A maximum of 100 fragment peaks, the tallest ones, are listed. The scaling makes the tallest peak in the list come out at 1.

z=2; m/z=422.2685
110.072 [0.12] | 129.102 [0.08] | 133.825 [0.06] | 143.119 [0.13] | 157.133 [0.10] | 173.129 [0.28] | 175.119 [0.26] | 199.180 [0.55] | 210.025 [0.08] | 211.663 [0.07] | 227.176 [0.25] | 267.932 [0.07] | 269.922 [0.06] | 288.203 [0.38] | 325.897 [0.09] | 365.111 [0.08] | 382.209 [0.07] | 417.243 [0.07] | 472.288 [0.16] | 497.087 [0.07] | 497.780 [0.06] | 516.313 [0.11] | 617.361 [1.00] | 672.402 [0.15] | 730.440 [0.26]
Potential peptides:
#1 ILTVELR | very high
Modified residues: none
Formula: C38H70N10O11
Theoretical neutral mass: 842.5226 Da
Mass error: -0.1 ppm
Intensity explained: 62%
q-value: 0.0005
Protein: DmX-like protein 1 (DMXL1, Q9Y485)
Order not fixed by the main ion series: none
Explained peaks:
| m/z | ion |
|---|---|
| 175.119 | y1 |
| 199.180 | a2 |
| 227.176 | b2 |
| 288.203 | y2 |
| 417.243 | y3 |
| 516.313 | y4 |
| 617.361 | y5 |
| 730.440 | y6 |

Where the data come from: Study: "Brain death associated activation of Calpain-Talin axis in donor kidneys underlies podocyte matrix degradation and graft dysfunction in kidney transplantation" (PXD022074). The sample was obtained from Homo sapiens. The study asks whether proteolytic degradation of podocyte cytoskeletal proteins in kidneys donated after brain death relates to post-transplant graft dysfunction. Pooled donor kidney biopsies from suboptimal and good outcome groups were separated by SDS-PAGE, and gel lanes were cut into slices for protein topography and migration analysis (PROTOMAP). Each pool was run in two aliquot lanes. The sample: run type: fraction series; material: kidney cortex biopsy, pooled; fraction: gel slice 03. The peptides come from proteins digested with trypsin. Tandem mass spectra were obtained on Q Exactive HF.